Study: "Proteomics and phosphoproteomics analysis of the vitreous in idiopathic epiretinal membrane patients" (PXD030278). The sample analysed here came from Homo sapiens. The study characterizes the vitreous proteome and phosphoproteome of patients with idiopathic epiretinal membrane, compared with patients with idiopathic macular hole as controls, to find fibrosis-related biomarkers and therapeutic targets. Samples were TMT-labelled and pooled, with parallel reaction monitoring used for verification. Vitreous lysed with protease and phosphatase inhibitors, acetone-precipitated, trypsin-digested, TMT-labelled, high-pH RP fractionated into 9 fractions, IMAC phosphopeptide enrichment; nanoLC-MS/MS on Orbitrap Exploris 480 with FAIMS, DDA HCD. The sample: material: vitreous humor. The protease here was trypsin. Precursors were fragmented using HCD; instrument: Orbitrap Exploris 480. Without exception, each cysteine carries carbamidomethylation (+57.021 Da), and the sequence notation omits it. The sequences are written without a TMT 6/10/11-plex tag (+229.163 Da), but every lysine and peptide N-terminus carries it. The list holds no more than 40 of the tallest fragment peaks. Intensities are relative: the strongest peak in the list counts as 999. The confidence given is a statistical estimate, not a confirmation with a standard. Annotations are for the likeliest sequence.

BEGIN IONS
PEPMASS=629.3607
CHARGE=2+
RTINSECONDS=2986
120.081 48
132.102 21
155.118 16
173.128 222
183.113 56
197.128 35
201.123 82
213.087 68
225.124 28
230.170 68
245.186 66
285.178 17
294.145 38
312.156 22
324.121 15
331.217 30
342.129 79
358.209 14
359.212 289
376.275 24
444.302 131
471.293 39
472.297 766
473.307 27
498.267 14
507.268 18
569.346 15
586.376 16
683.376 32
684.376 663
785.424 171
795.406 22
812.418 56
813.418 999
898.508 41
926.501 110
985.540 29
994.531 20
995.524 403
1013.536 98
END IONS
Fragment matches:
132.10	y1 +L
245.19	y2 +I
359.21	b1 +E
472.30	b2 +I
569.35	b3 +P
684.38	b4 +D
813.42	b5 +E
926.50	b6 +I
1013.54	b7 +S
795.41	b5-H2O
995.52	b7-H2O
331.22	a1
444.30	a2
785.42	a5
898.51	a6
985.54	a7
173.13	internal IS-CO
183.11	internal IS-H2O
201.12	internal IS
213.09	internal PD
324.12	internal PDE-H2O
342.13	internal PDE
230.17	cleaved tag
Hits:
* EIPDEISIL | 0.99
PTMs: only the fixed ones
Monoisotopic mass: 1256.7067 Da
Precursor error: +0.1 ppm
Share of listed intensity explained: 91%
Backbone bonds with an ion: 8 of 8
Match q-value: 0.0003
Protein match: Pigment epithelium-derived factor (SERPINF1, P36955)
Residues: 198-206
Observed mass: 1256.707 Da
Termini: one end was not made by the enzyme